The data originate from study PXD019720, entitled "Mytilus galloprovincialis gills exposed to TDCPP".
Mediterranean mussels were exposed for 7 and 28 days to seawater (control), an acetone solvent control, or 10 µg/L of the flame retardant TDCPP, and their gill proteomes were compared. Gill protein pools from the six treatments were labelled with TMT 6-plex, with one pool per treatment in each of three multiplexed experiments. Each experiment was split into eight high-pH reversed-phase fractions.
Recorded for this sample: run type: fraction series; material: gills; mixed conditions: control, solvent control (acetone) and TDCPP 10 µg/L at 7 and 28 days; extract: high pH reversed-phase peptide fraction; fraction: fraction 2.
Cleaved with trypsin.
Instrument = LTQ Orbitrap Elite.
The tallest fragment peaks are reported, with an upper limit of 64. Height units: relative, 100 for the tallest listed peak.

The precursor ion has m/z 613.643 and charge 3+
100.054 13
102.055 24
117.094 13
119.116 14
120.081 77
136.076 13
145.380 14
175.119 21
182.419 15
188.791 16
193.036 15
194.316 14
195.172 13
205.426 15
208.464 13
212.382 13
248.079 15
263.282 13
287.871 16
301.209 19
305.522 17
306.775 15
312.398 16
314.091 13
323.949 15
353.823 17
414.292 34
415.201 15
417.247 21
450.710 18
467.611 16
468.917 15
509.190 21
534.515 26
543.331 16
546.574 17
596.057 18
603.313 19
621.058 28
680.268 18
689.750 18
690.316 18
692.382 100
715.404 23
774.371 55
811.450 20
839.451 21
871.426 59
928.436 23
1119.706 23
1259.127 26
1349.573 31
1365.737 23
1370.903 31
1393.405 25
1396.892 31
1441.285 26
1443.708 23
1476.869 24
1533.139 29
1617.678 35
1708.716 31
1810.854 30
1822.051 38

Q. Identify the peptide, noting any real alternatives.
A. (tmt)-ALYDFEPGNADEIR
Reliability: secure

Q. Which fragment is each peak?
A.
175.119: y1
417.247: y3
603.313: y5
774.371: y7
871.426: y8
301.209: b1
414.292: b2
692.382: b4
839.451: b5
102.055: immonium E
120.081: immonium F
136.076: immonium Y